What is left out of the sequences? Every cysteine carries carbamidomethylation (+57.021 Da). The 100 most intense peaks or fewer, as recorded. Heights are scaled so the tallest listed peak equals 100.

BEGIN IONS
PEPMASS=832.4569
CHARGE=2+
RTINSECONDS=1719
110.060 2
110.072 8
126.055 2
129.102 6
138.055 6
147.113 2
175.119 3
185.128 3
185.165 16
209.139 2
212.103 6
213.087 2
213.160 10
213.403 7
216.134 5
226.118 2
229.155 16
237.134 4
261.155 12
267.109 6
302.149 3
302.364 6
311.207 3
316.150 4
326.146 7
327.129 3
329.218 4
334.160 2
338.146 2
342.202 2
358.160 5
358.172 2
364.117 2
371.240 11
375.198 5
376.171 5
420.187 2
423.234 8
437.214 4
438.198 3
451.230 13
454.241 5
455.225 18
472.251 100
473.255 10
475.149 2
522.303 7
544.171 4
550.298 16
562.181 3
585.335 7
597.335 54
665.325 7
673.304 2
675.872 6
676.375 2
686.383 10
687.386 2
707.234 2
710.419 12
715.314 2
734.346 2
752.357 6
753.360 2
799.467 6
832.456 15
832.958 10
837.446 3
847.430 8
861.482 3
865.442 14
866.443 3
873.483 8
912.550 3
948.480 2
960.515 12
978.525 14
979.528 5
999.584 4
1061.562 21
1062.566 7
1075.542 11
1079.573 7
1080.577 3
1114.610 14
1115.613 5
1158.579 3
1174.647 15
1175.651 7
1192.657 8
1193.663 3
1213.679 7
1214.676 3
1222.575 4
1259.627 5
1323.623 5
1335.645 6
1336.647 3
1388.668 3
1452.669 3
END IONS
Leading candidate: LAEHVDSLITIPNNK [0.99]
PTMs: none
Molecular formula: C73H122N20O24
Calculated mass: 1662.8941 Da
Species: Legionella pneumophila
Neutral mass: 1662.899 Da
Fragment assignments: 110.072 [imm H], 129.102 [y1-H2O], 147.113 [y1], 185.128 [b2], 209.139 [int(HV-CO)], 212.103 [int(PN)], 237.134 [int(HV)], 261.155 [y2], 267.109 [int(EH)], 316.150 [int(DSL)], 326.146 [int(PNN)], 338.146 [int(AEH)], 358.172 [y3-NH3], 375.198 [y3], 423.234 [a4], 437.214 [int(AEHV)], 451.230 [b4], 454.241 [y4-H2O], 455.225 [y4-NH3], 472.251 [y4], 473.255 [y4 M+1], 522.303 [a5], 550.298 [b5], 585.335 [y5], 665.325 [b6], 675.872 [y12++], 676.375 [y12++ M+1], 686.383 [y6], 687.386 [y6 M+1], 734.346 [b7-H2O], 752.357 [b7], 753.360 [b7 M+1], 799.467 [y7], 832.456 [precursor++], 832.958 [precursor++ M+1], 837.446 [a8], 847.430 [b8-H2O], 865.442 [b8], 866.443 [b8 M+1], 912.550 [y8], 960.515 [b9-H2O], 978.525 [b9], 979.528 [b9 M+1], 999.584 [y9], 1061.562 [b10-H2O], 1062.566 [b10-H2O M+1], 1079.573 [b10], 1080.577 [b10 M+1], 1114.610 [y10], 1115.613 [y10 M+1], 1174.647 [b11-H2O], 1175.651 [b11-H2O M+1], 1192.657 [b11], 1193.663 [b11 M+1], 1213.679 [y11], 1214.676 [y11 M+1]
Probably co-isolated: LVETM[+15.9949]DSYIPEPVR [z=2] - 175.119 [y1], 213.160 [b2], 342.202 [b3], 371.240 [y3], 597.335 [y5], 710.419 [y6], 873.483 [y7], 1075.542 [y9], 1222.575 [y10], 1323.623 [y11], 1452.669 [y12]

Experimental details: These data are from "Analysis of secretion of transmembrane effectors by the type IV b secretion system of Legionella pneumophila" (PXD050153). The sample under study is from Legionella pneumophila. Protease: trypsin. Fragmentation by HCD; spectra measured on Q Exactive.